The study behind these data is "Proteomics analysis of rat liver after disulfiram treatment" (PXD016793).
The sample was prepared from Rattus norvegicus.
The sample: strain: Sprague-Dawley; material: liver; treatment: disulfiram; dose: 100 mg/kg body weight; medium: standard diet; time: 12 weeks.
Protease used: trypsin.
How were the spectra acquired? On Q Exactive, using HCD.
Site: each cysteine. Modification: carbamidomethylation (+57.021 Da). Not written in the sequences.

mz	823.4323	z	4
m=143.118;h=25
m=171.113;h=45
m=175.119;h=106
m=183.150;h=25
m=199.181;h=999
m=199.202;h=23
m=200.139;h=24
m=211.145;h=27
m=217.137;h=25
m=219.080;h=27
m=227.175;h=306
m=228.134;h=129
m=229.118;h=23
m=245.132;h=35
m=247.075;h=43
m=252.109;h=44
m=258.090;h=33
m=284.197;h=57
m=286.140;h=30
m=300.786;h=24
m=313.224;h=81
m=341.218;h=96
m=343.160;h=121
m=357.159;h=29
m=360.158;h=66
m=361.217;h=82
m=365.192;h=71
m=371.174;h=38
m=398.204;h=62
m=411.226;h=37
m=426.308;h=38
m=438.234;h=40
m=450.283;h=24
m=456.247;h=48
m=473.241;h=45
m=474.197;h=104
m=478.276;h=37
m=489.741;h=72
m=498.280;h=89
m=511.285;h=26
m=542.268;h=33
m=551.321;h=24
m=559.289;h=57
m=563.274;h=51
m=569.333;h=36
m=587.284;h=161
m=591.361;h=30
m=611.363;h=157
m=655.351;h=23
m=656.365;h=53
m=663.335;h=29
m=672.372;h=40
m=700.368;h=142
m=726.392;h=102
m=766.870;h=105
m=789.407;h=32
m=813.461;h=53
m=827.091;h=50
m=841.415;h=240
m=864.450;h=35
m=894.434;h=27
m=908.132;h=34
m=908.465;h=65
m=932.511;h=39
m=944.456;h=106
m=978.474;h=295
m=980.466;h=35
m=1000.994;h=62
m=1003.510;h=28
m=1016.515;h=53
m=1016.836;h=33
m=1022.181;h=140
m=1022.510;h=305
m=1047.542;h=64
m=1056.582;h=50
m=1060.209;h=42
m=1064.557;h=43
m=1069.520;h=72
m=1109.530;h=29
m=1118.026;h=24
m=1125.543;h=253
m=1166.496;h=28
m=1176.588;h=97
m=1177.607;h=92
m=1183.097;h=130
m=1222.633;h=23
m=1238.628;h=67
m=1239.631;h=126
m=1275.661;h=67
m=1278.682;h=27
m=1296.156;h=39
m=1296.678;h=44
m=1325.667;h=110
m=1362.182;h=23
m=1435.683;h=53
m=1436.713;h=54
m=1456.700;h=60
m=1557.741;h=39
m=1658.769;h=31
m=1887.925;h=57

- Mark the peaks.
  - 175.119: y1 +R
- 361.217: y3 +SV
- 498.280: y4 +H
- 611.363: y5 +I
- 726.392: y6 +D
- 841.415: y7 +D
- 978.474: y8 +H
- 489.741: y8(2+)
- 1125.543: y9 +F
- 563.274: y9(2+)
- 1238.628: y10 +L
- 1325.667: y11 +S
- 663.335: y11(2+)
- 1456.700: y12 +M
- 1557.741: y13 +T
- 944.456: y16(2+) +TQT
- 1000.994: y17(2+) +I
- 1069.520: y18(2+) +H
- 1183.097: y20(2+) +LN
- 1239.631: y21(2+) +I
- 864.450: y22(3+) +L
- 908.132: y23(3+) +M
- 1022.181: y27(3+)
- 227.175: b2 +LL
- 284.197: b3 +G
- 341.218: b4 +G
- 569.333: b6 +LD
- 700.368: b7 +M
- 813.461: b8 +L
- 1118.026: y19-17(2+)
- 551.321: b6-18
- 199.181: a2
- 313.224: a4
- 672.372: a7
- 143.118: internal LG-28
- 171.113: internal LG
- 200.139: internal LN-28
- 217.137: internal ML-28
- 219.080: internal MS
- 228.134: internal LN
- 229.118: internal LD
- 245.132: internal ML
- 247.075: internal DM
- 252.109: internal NH
- 286.140: internal GLD
- 343.160: internal GGLD
- 360.158: internal LDM
- 365.192: internal LNH
- 473.241: internal LDML
- 478.276: internal ILNH
- 908.465: y23(3+) isotope
- 1022.510: y27(3+) isotope

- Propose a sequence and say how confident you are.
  {"LLGGLDMLILNHITQTTMSLFHDDIHSVR": "high, 98%"}

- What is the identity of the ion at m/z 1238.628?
  That peak, m/z 1238.628, is y10: the last 10 residues (LFHDDIHSVR), charge 1+.

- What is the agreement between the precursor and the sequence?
  A theoretical m/z of 823.4311 puts the error at +1.5 ppm.

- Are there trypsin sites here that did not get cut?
  Zero missed sites.